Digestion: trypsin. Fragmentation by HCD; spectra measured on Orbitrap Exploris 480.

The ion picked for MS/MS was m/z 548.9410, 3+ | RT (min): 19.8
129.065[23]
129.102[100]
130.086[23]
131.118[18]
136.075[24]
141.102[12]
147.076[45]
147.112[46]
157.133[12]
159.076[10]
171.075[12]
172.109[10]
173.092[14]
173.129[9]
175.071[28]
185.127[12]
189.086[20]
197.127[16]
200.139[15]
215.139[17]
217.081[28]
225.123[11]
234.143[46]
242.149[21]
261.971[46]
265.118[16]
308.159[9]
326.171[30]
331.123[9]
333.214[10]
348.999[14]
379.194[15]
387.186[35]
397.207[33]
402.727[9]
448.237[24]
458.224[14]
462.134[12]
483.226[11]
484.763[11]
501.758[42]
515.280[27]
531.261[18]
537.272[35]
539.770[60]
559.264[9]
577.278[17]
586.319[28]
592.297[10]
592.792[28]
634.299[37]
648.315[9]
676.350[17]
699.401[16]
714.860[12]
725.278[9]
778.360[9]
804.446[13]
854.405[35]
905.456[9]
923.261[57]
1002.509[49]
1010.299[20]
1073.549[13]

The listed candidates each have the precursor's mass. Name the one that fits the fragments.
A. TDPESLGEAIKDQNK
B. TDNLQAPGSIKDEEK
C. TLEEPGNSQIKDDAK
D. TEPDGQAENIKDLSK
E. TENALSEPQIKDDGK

B - TDNLQAPGSIKDEEK.

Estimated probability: 99%
Fragment assignments: y1-H2O 129.102, y1-NH3 130.086, y1 147.112, a2 189.086, b2 217.081, b3 331.123, y3-H2O 387.186, y9++ 501.758, y10++ 537.272, y11-H2O++ 592.297, y11-NH3++ 592.792, y5 648.315, y13++ 714.860, y8 905.456, y9 1002.509, y10 1073.549